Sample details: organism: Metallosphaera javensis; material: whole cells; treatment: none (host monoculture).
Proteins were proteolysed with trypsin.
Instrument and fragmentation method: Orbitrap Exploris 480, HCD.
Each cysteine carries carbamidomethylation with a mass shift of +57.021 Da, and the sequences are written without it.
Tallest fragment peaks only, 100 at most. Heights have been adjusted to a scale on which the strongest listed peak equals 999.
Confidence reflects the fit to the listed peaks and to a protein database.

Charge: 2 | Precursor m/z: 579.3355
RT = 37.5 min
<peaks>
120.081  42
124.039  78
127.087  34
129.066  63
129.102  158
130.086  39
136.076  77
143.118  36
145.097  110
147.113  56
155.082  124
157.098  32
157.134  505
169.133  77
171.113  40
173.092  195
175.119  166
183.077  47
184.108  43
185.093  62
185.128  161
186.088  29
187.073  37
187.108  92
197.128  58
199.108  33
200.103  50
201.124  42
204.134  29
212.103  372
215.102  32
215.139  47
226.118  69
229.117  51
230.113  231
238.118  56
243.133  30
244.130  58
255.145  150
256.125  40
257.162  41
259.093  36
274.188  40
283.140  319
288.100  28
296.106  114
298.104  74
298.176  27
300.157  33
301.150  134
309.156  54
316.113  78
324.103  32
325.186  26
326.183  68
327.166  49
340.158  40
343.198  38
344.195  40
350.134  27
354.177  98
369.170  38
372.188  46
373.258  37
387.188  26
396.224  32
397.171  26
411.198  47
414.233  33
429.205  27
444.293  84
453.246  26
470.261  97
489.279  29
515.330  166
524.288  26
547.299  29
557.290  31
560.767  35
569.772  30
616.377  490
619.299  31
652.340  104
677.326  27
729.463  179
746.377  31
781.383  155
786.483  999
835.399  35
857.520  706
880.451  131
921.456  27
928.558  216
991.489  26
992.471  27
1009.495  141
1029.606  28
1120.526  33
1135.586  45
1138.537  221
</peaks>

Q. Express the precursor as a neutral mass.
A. The neutral mass is 1156.656 Da, from (m/z − 1.00728) × 2.

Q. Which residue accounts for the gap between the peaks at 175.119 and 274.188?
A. They sit 99.069 apart, and that matches valine (V) (residue mass 99.068).

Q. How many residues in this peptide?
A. 13 residues.

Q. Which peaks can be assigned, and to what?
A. 129.066 = b2 | 143.118 = int(GL-CO) | 145.097 = int(AT-CO) | 155.082 = int(AT-H2O) | 171.113 = int(GL) | 173.092 = int(AT) | 175.119 = y1 | 197.128 = int(LT-H2O) | 200.103 = int(AAG) | 212.103 = b3-H2O | 215.139 = int(LT) | 226.118 = int(ATA-H2O) | 230.113 = b3 | 244.130 = int(ATA) | 257.162 = y2-NH3 | 274.188 = y2 | 283.140 = b4-H2O | 301.150 = b4 | 343.198 = int(AGLT) | 344.195 = a5 | 354.177 = b5-H2O | 372.188 = b5 | 373.258 = y3 | 411.198 = b6-H2O | 429.205 = b6 | 444.293 = y4 | 515.330 = y5 | 524.288 = b7-H2O | 616.377 = y6 | 729.463 = y7 | 786.483 = y8 | 857.520 = y9 | 928.558 = y10 | 1029.606 = y11

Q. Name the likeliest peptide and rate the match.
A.
  GATAAGLTAAVVR (99%)
Probable co-eluting peptide: ALEADVEEVEYREGK (3+, m/z 579.62): 147.113 = y1 | 185.128 = b2 | 204.134 = y2 | 489.279 = y4 | 652.340 = y5 | 781.383 = y6 | 880.451 = y7 | 1009.495 = y8 | 1138.537 = y9